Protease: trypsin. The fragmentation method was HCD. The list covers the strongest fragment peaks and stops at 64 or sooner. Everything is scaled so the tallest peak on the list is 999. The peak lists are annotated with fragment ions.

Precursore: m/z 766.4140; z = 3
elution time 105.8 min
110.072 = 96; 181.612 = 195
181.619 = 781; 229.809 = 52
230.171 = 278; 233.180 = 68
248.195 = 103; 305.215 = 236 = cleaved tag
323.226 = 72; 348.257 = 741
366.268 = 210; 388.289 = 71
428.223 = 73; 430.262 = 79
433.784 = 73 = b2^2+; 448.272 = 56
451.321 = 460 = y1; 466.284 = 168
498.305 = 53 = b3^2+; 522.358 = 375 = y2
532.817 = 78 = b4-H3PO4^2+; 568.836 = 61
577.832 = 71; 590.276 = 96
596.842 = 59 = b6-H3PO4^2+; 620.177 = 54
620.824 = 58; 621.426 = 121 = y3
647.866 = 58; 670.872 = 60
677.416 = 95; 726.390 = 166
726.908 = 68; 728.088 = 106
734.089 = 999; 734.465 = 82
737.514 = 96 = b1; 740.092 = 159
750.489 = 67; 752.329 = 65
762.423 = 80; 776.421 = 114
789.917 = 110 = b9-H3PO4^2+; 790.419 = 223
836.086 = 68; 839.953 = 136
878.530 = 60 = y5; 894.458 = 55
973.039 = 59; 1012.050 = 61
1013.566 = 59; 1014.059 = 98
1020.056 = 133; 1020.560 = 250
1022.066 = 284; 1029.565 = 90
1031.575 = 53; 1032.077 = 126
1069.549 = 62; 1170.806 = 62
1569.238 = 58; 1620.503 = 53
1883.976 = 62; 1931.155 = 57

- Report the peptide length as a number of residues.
  Residue count: 12.

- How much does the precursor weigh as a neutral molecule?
  Computed: 2296.220 Da. Method: (m/z − 1.00728) × 3.

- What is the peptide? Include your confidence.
  (tmtpro)-K(tmtpro)EES(ph)AGEEQVAK(tmtpro), secure, 99%

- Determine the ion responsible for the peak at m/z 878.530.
  The ion y5 gives the peak at m/z 878.530; it corresponds to the last 5 residues (EQVAK), charge 1+.

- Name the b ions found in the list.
  b1, b2 and b3.

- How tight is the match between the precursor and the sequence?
  The theoretical value, m/z 766.4117, yields a relative error of +3.0 ppm.